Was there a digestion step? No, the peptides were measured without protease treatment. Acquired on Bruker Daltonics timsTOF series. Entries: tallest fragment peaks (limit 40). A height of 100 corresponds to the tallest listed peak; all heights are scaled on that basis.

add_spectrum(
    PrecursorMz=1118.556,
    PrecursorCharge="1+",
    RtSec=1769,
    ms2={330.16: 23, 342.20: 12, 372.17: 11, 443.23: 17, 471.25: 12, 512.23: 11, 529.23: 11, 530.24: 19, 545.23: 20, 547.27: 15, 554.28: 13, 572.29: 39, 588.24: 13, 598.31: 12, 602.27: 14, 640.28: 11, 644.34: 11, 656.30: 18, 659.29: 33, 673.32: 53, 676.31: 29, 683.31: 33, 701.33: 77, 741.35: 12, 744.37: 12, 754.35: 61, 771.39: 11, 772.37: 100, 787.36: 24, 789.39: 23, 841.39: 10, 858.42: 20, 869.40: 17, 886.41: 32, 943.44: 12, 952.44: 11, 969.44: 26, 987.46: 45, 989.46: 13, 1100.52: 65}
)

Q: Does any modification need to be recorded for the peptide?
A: No modification to report.

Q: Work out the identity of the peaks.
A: y5 547.27 | y6 +E 676.31 | y7 +L 789.39 | b3 +TEV 330.16 | b5 +LE 572.29 | b6 +E 701.33 | b7 +A 772.37 | b8 +N 886.41 | b9 +T 987.46 | y5-NH3 530.24 | y6-NH3 659.29 | y7-H2O 771.39 | b5-H2O 554.28 | b6-H2O 683.31 | b7-H2O 754.35 | b9-H2O 969.44 | a7 744.37 | a8 858.42 | int(EVL) 342.20 | int(LEE) 372.17 | int(EVLE) 471.25

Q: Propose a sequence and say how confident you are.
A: TEVLEEANTL, probability 0.99

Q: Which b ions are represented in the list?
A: b3, b5, b6, b7, b8 and b9.

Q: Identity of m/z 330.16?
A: m/z 330.16 corresponds to b3, i.e. the first 3 residues (TEV), charge 1+.